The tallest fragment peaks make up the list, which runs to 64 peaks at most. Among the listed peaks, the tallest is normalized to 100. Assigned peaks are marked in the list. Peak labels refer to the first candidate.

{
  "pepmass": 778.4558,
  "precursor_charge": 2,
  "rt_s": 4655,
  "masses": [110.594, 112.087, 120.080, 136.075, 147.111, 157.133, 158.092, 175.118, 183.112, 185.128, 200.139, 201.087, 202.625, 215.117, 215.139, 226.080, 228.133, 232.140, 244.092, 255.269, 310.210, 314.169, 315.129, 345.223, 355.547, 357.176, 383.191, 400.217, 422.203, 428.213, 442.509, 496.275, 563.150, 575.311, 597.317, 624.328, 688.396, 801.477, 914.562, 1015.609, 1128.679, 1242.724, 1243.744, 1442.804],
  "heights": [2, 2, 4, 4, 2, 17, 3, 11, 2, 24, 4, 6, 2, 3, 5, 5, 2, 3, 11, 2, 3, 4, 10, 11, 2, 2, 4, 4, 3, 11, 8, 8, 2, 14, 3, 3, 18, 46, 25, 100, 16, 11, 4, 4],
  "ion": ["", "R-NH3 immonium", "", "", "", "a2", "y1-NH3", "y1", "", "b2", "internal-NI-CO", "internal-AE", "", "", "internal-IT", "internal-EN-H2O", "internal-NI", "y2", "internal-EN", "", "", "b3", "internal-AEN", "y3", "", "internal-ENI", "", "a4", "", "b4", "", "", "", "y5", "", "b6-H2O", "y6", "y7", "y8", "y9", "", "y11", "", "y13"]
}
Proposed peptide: IAENITILLTEIGR
Confidence: 0.99
Chemical formula: C69H122N18O22
Mass error: -0.7 ppm
Share of listed intensity explained: 83%
Neutral mass: 1554.897 Da

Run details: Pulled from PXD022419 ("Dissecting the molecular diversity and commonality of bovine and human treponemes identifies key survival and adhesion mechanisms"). Sample details: material: cell pellet. The peptides come from proteins digested with trypsin. MS instrument: Q Exactive.